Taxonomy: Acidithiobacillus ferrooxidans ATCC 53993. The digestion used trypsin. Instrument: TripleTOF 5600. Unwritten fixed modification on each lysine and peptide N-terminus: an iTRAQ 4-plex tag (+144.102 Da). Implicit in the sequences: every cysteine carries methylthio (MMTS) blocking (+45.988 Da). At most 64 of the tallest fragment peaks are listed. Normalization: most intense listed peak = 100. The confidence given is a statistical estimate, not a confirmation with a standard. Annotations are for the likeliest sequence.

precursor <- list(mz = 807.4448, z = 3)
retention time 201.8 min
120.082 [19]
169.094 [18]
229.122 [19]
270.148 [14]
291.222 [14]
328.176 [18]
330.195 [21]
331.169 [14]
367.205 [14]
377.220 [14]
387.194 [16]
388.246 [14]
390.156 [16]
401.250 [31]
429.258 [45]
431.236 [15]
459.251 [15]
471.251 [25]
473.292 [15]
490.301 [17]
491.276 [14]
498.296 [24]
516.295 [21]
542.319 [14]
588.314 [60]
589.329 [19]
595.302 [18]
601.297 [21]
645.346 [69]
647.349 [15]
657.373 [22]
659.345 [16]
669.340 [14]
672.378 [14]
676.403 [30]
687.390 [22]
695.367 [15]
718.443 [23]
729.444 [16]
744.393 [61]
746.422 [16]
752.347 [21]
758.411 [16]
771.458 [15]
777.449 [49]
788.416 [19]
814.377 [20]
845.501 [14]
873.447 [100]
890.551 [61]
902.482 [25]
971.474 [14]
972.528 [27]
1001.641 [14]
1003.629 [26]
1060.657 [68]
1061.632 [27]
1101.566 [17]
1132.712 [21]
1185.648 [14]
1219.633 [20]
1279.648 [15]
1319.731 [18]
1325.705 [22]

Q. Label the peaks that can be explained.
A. y3 at 377.220 | y4 at 490.301 | y6 at 676.403 | y7 at 777.449 | y8 at 890.551 | y9 at 1003.629 | y10 at 1060.657 | y13 at 1319.731 | b3 at 330.195 | b4 at 429.258 | b5 at 516.295 | b6 at 645.346 | b7 at 744.393 | b8 at 873.447 | b9 at 972.528 | b10 at 1101.566 | internal-AVSE at 387.194

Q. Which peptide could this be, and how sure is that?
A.
  GGAVSEVEVETSAGIITSVITTR | 99%

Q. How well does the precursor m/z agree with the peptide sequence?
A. The calculated m/z comes out at 807.4382, for an error of +8.2 ppm.